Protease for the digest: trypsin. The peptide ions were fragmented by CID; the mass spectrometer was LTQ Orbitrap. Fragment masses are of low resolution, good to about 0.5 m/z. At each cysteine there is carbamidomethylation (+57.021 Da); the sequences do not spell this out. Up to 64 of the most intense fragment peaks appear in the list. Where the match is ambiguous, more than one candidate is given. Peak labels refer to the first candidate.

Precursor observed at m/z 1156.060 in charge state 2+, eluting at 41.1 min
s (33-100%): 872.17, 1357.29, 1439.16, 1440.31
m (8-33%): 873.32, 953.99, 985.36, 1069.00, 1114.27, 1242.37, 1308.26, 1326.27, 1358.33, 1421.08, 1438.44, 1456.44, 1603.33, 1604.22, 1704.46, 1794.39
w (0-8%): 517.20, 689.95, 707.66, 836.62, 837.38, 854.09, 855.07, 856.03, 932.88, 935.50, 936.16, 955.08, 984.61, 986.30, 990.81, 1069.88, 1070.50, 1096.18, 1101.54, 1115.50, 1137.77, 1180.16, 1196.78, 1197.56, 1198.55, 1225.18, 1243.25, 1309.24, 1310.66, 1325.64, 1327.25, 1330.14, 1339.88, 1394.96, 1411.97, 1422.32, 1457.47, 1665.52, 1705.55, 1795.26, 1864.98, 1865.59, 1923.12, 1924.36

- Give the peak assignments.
  y4 517.20, y7 872.17, y8 985.36, y9 1114.27, y10 1242.37, y11 1357.29, y12 1456.44, y13 1603.33, y14 1704.46, b8 953.99, b9 1069.00, b11 1326.27, b12 1439.16, b14 1665.52, b15 1794.39, y7-H2O 854.09, y9-H2O 1096.18, y10-NH3 1225.18, y12-H2O 1438.44, b6-H2O 689.95, b8-H2O 936.16, b10-NH3 1180.16, b11-H2O 1308.26, y7 iso1 873.32, b8 iso1 955.08, y8 iso1 986.30, b9 iso1 1069.88, y10 iso1 1243.25, b11 iso1 1327.25, y11 iso1 1358.33, b12 iso1 1440.31, y12 iso1 1457.47, y13 iso1 1604.22, y14 iso1 1705.55, b15 iso1 1795.26

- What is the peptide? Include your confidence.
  {"FGIECTFVDQELPEEEIQK": "99%"}